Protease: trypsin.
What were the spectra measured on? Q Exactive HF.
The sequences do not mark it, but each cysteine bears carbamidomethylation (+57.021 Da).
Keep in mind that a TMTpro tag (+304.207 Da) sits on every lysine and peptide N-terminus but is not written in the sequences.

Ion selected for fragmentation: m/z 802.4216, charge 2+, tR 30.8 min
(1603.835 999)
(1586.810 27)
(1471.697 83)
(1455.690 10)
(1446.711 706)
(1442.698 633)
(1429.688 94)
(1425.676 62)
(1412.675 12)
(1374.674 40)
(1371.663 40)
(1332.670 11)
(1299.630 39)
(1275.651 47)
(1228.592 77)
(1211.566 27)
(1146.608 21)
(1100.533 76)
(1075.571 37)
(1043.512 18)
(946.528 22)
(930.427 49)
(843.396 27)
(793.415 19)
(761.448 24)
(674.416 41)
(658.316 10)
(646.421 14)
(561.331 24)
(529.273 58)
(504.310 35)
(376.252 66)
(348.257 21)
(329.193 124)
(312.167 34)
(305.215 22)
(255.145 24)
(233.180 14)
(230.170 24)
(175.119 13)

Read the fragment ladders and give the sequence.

Given a precursor m/z of 802.4216 and a charge of 2+, the neutral mass equals 1602.829 Da.

Take water plus a proton (19.018) as the start and read the y series from the C-terminus:
y1 175.119: +156.101 = R
y3 329.193: +154.074 = tentatively G + P, order unknown
y5 529.273: +200.080 = tentatively A + E, order unknown
y6 658.316: +129.043 = E
y8 843.396: +185.080 = tentatively A + N, or G + Q, order unknown
y9 930.427: +87.031 = S
y10 1043.512: +113.085 = L/I
y11 1100.533: +57.021 = G
y12 1228.592: +128.059 = Q
Whole peptide (MH+) minus the last y ion: 375.24 = A with the terminal +304.21

b series, N-terminal residue first, counted from a proton (1.007):
b1 376.252: +375.245 = A with the terminal +304.21
b2 504.310: +128.058 = Q
b3 561.331: +57.021 = G
b4 674.416: +113.085 = L/I
b5 761.448: +87.032 = S
b7 946.528: +185.080 = tentatively A + N, or G + Q, order unknown
b8 1075.571: +129.043 = E
b9 1146.608: +71.037 = A
b10 1275.651: +129.043 = E
b11 1332.670: +57.019 = G
From the end of the b ladder to the whole peptide (MH+, less water): 253.16 = tentatively P + R, order unknown

Between the cleavages of b 1332.670 and y 175.119, by the precursor mass: 97.05 = P

Combined: AQGLS<185.080>EAEGPR. These steps give only the mass of each gap. L stands for leucine or isoleucine, which have the same mass.

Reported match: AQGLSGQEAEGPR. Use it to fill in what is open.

The gap of 185.080 is GQ, calculated 185.080.
Whole peptide: calculated 1602.829 Da, measured 1602.829.

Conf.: 99%
What each peak is:
ion	m/z
y1	175.119
y3	329.193
y5	529.273
y6	658.316
y8	843.396
y9	930.427
y10	1043.512
y11	1100.533
y12	1228.592
b1	376.252
b2	504.310
b3	561.331
b4	674.416
b5	761.448
b7	946.528
b8	1075.571
b9	1146.608
b10	1275.651
b11	1332.670
y2-NH3	255.145
y3-NH3	312.167
y12-NH3	1211.566
a1	348.257
a4	646.421
precursor-H2O++	793.415
precursor	1603.835
tag ion	305.215